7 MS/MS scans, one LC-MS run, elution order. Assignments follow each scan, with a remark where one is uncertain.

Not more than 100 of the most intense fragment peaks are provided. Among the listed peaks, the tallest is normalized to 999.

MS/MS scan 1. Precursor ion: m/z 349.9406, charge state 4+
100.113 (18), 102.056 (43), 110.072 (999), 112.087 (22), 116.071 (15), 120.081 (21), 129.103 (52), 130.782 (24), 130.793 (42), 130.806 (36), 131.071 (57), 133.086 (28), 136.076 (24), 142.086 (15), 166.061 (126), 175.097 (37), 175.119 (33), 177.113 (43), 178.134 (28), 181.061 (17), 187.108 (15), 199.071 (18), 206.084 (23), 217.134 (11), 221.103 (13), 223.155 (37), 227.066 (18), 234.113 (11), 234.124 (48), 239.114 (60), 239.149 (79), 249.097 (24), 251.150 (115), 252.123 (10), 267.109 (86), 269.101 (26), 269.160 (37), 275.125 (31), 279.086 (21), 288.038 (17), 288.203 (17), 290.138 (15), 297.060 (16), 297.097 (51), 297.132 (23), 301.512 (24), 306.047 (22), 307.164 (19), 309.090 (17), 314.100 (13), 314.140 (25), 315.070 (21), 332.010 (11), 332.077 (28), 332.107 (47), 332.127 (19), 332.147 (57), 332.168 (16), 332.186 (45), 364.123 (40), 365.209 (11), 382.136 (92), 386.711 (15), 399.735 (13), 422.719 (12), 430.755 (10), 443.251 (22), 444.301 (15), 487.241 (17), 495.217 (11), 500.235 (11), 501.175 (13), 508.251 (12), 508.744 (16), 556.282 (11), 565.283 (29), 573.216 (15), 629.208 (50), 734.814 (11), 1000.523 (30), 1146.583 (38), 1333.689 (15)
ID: no reliable match
Observed mass: 1395.733 Da

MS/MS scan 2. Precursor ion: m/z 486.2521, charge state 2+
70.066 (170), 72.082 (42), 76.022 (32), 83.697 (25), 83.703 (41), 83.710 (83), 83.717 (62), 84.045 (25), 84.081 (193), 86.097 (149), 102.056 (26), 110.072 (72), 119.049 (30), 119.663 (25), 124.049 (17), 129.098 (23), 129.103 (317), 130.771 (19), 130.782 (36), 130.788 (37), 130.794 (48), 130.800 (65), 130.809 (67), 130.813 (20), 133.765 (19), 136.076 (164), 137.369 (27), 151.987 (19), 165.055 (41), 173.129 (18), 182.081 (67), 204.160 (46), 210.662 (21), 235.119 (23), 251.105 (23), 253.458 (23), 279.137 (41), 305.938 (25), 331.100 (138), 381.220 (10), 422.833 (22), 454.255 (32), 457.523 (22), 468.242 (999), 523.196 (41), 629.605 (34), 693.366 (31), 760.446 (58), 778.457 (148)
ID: no reliable match
Observed mass: 970.490 Da

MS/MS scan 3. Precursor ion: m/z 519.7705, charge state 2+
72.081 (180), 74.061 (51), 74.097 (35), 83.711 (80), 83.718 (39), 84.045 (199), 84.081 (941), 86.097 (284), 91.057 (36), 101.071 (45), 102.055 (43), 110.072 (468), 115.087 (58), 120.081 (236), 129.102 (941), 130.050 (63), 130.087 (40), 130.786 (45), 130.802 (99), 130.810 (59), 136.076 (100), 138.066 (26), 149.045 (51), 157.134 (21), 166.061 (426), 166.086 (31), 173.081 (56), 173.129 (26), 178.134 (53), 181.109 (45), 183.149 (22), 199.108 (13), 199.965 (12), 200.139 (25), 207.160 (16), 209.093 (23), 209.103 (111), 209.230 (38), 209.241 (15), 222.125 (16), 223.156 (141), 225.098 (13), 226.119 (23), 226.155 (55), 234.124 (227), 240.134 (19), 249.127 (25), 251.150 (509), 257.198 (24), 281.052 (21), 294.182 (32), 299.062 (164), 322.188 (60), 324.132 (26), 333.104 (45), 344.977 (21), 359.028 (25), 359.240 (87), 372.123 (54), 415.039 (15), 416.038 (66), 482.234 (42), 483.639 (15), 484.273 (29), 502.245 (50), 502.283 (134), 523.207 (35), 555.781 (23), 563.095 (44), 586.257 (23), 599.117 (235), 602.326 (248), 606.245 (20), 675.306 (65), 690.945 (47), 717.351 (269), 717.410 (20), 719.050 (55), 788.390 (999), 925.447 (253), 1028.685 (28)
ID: IHADQDRAL - high, 95%
PTMs: none; Precursor mass error: +1.0 ppm; Intensity explained: 38%; Bonds covered: 5 of 8; Observed mass: 1037.526 Da
Marked peaks: y(7) at 788.390; b(2) at 251.150; imm(H) at 110.072; imm(L/I) at 86.097; y(6) at 717.351; y(8) at 925.447; y(5) at 602.326; imm(Q-NH3) at 84.045; a(2) at 223.156; y(3) at 359.240; b(3) at 322.188; imm(Q) at 101.071; internal-HAD at 324.132

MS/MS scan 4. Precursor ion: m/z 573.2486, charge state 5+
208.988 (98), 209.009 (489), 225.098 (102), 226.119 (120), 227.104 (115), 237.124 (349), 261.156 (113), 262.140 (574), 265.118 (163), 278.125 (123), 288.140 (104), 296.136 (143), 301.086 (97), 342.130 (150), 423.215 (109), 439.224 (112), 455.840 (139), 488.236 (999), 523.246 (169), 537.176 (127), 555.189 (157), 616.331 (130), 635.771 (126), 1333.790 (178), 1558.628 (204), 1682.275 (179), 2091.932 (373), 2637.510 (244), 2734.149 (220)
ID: unidentified
Observed mass: 2861.207 Da

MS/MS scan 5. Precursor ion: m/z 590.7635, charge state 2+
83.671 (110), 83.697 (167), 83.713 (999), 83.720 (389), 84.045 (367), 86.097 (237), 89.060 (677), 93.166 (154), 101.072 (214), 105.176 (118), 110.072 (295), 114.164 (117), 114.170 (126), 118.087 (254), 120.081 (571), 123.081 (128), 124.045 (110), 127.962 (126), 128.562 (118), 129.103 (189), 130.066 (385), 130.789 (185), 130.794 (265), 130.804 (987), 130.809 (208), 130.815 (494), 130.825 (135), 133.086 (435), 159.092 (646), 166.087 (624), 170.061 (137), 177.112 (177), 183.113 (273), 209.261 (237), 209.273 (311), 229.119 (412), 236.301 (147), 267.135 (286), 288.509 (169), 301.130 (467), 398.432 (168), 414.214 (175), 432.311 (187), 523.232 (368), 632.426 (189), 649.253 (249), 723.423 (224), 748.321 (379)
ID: none found
Observed mass: 1179.512 Da

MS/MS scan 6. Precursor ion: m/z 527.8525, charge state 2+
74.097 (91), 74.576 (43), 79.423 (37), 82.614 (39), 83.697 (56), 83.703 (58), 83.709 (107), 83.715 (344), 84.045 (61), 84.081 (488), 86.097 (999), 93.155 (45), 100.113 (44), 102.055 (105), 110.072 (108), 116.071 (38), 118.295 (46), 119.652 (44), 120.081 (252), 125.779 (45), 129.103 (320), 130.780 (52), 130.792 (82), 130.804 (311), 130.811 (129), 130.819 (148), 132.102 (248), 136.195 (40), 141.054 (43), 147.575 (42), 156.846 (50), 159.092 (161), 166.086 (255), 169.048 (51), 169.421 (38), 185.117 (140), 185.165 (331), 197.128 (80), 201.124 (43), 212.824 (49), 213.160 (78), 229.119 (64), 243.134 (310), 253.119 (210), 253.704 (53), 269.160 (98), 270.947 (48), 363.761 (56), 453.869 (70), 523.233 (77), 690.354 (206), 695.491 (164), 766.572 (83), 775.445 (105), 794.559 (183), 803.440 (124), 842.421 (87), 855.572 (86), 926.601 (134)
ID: KALRLLVEL - high, 95%
PTMs: none; Precursor mass error: -0.5 ppm; Intensity explained: 35%; Bonds covered: 5 of 8; Observed mass: 1053.690 Da
Marked peaks: imm(L/I) at 86.097; imm(K-NH3) at 84.081; y(2)-H2O at 243.134; y(1) at 132.102; b(7) at 794.559; b(6) at 695.491; y(8) at 926.601; imm(E) at 102.055; y(7) at 855.572; imm(E-H2O) at 84.045

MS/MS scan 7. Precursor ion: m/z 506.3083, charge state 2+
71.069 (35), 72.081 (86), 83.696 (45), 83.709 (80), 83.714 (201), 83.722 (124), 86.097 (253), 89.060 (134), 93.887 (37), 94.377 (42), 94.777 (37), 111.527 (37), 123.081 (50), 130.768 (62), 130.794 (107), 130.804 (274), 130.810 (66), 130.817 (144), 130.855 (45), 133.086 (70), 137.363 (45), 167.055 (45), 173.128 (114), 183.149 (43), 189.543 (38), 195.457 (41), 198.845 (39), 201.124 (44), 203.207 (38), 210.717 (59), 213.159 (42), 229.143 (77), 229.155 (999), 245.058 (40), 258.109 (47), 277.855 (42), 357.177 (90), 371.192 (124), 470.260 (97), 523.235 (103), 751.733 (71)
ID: no reliable match
Observed mass: 1010.602 Da

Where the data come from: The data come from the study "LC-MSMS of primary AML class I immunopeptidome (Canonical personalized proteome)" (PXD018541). The sample is from Homo sapiens. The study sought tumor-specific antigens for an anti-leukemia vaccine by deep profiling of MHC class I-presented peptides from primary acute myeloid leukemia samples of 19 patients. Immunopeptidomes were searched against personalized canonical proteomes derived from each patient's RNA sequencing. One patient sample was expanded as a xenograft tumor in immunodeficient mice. Recorded for this sample: material: leukemic blasts; clinical group: acute myeloid leukemia; extract: MHC class I peptides. No protease step here; the peptides were measured undigested. The mass spectrometer was Q Exactive HF.